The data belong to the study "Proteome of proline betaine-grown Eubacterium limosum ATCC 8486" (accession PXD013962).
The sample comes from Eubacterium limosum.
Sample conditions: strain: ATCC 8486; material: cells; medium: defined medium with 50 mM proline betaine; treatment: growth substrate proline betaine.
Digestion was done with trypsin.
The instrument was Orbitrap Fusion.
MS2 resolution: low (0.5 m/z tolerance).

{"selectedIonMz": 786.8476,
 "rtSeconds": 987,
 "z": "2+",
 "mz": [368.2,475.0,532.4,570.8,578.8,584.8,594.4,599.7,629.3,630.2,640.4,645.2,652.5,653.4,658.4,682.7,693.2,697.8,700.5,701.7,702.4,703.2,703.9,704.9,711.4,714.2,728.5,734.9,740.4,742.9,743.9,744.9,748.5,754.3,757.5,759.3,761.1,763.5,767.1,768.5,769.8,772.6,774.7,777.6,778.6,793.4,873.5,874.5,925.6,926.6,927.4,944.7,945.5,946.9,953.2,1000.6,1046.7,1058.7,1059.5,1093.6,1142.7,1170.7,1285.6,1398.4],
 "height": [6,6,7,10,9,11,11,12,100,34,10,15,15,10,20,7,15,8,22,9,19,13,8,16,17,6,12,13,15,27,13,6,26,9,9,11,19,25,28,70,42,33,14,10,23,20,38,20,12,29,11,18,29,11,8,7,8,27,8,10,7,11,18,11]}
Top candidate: AVSEQGQDEPQDNR [almost certain, 98%]
Modified residues: none
Calculated mass: 1571.6812 Da
Error: -0.3 ppm
Bonds covered: 5 of 13
Source protein: GspE/PulE family protein (B2M23_00605, A0AAC9QR22)
Protein positions: 12-25
Protein's organism: Eubacterium limosum
Order not fixed by the main ion series: A1-S3, E4-Q5, G6-Q7, D8-E9, Q11-R14
Peaks accounted for: y4 532.4, y5 629.3, y5 M+1 630.2, y11^2 658.4, b7 700.5, y6-H2O 740.4, y7 873.5, y7 M+1 874.5, b9-H2O 926.6, b9 944.7, y9 1058.7, y9 M+1 1059.5